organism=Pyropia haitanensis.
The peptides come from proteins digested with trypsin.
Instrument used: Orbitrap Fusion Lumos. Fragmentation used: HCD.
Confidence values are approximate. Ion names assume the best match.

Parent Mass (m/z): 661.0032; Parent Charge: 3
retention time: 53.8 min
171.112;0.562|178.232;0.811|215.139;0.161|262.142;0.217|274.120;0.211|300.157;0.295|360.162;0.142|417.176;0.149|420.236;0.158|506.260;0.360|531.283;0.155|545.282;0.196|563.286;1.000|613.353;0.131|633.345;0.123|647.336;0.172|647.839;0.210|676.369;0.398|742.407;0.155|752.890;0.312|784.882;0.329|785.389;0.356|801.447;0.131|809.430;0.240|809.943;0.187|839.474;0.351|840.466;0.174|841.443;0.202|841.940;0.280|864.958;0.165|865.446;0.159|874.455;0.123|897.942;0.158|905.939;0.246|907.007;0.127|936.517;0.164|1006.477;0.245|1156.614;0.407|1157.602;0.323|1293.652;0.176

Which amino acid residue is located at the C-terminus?
Lysine, symbol K.

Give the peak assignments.
171.112 [b2], 262.142 [y2], 300.157 [b3], 417.176 [int. GPFD], 506.260 [y4], 545.282 [y5-H2O], 563.286 [y5], 647.336 [y11 2+], 647.839 [y11 2+ M+1], 676.369 [y6], 784.882 [y14 2+], 785.389 [y14 2+ M+1], 905.939 [y16 2+], 936.517 [y8], 1156.614 [y10], 1293.652 [y11]

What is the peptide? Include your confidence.
#1 GLEIGM(ox)AHGYFLIGPFDK (high, 99%)

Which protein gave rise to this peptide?
Photosystem I reaction center subunit XI (psaL, Q1XDR5, Pyropia yezoensis), residues 47 to 64; it is shared, with other genes numbering 1.

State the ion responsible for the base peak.
The ion y5 accounts for m/z 563.286: the last 5 residues (GPFDK), charge 1+.

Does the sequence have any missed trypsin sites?
Missed sites: 0.

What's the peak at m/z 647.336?
The identity of the m/z 647.336 peak is y11 2+: the last 11 residues (HGYFLIGPFDK), charge 2+.